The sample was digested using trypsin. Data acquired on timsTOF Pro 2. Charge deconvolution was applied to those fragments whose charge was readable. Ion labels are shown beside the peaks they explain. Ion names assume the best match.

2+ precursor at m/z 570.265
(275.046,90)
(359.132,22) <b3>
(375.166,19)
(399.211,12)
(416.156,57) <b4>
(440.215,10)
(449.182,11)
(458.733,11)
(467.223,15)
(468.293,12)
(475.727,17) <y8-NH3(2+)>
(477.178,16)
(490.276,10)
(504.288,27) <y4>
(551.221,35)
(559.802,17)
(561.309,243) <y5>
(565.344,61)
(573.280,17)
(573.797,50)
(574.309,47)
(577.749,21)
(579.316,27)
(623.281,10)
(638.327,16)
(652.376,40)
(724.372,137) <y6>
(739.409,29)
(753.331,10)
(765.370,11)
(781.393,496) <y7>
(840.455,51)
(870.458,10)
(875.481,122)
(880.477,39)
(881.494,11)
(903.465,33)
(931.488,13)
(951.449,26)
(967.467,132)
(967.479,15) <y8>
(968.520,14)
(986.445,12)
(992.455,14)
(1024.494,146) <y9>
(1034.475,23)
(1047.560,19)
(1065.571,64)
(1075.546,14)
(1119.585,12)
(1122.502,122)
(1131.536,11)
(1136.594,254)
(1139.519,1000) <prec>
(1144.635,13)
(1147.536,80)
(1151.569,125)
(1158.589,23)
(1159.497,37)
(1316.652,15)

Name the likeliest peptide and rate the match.
DGWGYGSNKR
Estimated probability: 0.99